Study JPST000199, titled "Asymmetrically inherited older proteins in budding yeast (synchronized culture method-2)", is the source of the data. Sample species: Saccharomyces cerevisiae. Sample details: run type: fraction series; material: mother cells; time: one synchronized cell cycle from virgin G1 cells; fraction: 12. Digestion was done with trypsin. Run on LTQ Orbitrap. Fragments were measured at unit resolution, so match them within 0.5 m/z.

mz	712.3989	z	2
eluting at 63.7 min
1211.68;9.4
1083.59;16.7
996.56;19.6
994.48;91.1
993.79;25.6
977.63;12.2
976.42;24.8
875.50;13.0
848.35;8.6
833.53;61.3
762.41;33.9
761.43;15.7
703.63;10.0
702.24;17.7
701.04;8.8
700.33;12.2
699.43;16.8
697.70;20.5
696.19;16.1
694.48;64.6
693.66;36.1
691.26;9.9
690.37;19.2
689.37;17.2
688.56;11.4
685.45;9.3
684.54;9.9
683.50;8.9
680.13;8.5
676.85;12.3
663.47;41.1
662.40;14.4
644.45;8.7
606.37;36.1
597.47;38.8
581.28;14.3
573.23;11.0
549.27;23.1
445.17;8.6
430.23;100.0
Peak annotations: 833.53: y8 | 663.47: y6 | 597.47: y11-18^2+ | 606.37: y11^2+ | 762.41: y7 | 549.27: y5 | 996.56: y9 | 1083.59: y10 | 761.43: b7 | 662.40: b6 | 875.50: b8 | 573.23: b5-18 | 703.63: parent-18^2+ | 1211.68: y11 | 644.45: b6-18
Best candidate: IVQSYAVNLPEGK[Label:13C(6)]
Estimated confidence: 99%
Other contenders: nothing close
Modifications: a heavy SILAC label on K13; Error: +1.3 ppm; Taxon: Saccharomyces cerevisiae; Neutral mass: 1422.783 Da